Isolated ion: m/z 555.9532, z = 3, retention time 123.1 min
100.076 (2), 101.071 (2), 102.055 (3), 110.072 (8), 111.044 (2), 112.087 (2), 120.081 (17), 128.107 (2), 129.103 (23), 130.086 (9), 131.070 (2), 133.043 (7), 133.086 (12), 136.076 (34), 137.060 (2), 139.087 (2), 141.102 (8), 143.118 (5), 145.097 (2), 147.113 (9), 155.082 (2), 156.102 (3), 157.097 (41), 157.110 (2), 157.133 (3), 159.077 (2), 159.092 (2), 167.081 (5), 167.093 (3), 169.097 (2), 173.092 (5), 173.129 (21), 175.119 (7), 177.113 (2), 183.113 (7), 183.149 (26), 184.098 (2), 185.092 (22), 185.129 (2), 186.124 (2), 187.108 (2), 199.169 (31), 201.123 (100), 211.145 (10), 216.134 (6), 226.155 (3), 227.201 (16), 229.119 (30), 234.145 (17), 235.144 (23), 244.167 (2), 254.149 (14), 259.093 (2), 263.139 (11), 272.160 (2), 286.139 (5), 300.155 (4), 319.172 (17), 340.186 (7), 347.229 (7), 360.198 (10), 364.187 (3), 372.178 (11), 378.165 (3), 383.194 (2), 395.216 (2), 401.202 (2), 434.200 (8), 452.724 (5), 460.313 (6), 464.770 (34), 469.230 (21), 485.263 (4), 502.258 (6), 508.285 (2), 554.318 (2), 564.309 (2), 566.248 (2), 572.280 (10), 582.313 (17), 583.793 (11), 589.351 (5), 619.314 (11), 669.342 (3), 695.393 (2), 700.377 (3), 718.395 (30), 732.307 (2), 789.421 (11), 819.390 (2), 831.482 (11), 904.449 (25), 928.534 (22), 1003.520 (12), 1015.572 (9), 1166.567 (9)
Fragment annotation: 175.12 y1 +R, 319.17 y3 +SG, 434.20 y4 +D, 619.31 y5 +K[+57.0215], 718.40 y6 +V, 789.42 y7 +A, 395.22 y7^2, 904.45 y8 +D, 452.72 y8^2, 1003.52 y9 +V, 502.26 y9^2, 1166.57 y10 +Y, 583.79 y10^2, 229.12 b2 +DL, 300.16 b3 +A, 401.20 b4 +T, 157.11 y1-18, 700.38 y6-18, 383.19 b4-18, 201.12 a2, 272.16 a3, 286.14 int(VDA), 364.19 int(TVY), 378.17 int(YVD), 112.09 immonium R-17, 136.08 immonium Y
Likeliest peptide: DLATVYVDAVK[+57.0215]DSGR
Estimated confidence: probable
Next best: nothing close
Modified residues: carbamidomethylation on K11; Elemental formula: C71H116N20O26; Calculated monoisotopic mass: 1664.8370 Da; Precursor error: +0.5 ppm; Explained intensity: 37%; From protein: Apolipoprotein A-I (APOA1, P02648); Residues: 36-50; Species: Canis lupus; Neutral mass: 1664.838 Da; Order taken from the database: D1-L2, S13-G14

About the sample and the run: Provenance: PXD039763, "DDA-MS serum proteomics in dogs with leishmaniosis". Material from Canis lupus familiaris was analysed. Sample conditions: material: serum; extract: SCX elution 100 mM NH4HCO3. The proteins had been digested by trypsin. For these measurements the instrument was Q Exactive.